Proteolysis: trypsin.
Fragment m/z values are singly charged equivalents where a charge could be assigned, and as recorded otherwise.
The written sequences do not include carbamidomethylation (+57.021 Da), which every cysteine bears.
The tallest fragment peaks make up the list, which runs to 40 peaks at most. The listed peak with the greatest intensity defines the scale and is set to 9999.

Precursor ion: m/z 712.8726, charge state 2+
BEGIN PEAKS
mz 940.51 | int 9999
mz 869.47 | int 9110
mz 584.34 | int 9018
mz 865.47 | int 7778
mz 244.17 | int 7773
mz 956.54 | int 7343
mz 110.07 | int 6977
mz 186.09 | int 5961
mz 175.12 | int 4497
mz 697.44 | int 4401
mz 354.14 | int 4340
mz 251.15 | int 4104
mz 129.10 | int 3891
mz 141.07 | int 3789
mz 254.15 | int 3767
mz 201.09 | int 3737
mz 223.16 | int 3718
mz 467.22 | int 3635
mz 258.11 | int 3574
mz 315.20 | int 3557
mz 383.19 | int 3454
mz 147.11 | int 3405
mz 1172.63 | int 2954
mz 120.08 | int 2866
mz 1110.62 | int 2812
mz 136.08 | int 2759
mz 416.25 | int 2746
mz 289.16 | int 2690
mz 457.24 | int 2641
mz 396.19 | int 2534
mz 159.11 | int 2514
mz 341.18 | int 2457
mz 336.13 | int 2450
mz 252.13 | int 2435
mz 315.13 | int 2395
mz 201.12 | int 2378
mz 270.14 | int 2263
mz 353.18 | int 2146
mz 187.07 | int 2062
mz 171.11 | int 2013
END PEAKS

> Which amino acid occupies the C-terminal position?
K, that is, lysine.

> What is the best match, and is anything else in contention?
GGAEGLAGDLPATAPK [very strong, 99%]

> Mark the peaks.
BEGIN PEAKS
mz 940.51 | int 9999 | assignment y10
mz 869.47 | int 9110 | assignment y9
mz 584.34 | int 9018 | assignment y6
mz 865.47 | int 7778 | assignment unknown
mz 244.17 | int 7773 | assignment y2
mz 956.54 | int 7343 | assignment unknown
mz 110.07 | int 6977 | assignment unknown
mz 186.09 | int 5961 | assignment b3
mz 175.12 | int 4497 | assignment unknown
mz 697.44 | int 4401 | assignment unknown
mz 354.14 | int 4340 | assignment b5-H2O
mz 251.15 | int 4104 | assignment unknown
mz 129.10 | int 3891 | assignment y1-H2O
mz 141.07 | int 3789 | assignment unknown
mz 254.15 | int 3767 | assignment unknown
mz 201.09 | int 3737 | assignment int AE
mz 223.16 | int 3718 | assignment unknown
mz 467.22 | int 3635 | assignment b6-H2O
mz 258.11 | int 3574 | assignment int GAE
mz 315.20 | int 3557 | assignment y3
mz 383.19 | int 3454 | assignment int GDLP
mz 147.11 | int 3405 | assignment y1
mz 1172.63 | int 2954 | assignment unknown
mz 120.08 | int 2866 | assignment unknown
mz 1110.62 | int 2812 | assignment y12
mz 136.08 | int 2759 | assignment unknown
mz 416.25 | int 2746 | assignment y4
mz 289.16 | int 2690 | assignment unknown
mz 457.24 | int 2641 | assignment unknown
mz 396.19 | int 2534 | assignment unknown
mz 159.11 | int 2514 | assignment unknown
mz 341.18 | int 2457 | assignment int PATA
mz 336.13 | int 2450 | assignment unknown
mz 252.13 | int 2435 | assignment int PAT-H2O
mz 315.13 | int 2395 | assignment b4
mz 201.12 | int 2378 | assignment unknown
mz 270.14 | int 2263 | assignment int PAT
mz 353.18 | int 2146 | assignment unknown
mz 187.07 | int 2062 | assignment int EG
mz 171.11 | int 2013 | assignment int GL
END PEAKS

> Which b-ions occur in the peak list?
b3 and b4.

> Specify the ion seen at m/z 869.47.
The peak at m/z 869.47 is the ion y9, which here means the last 9 residues (GDLPATAPK), charge 1+.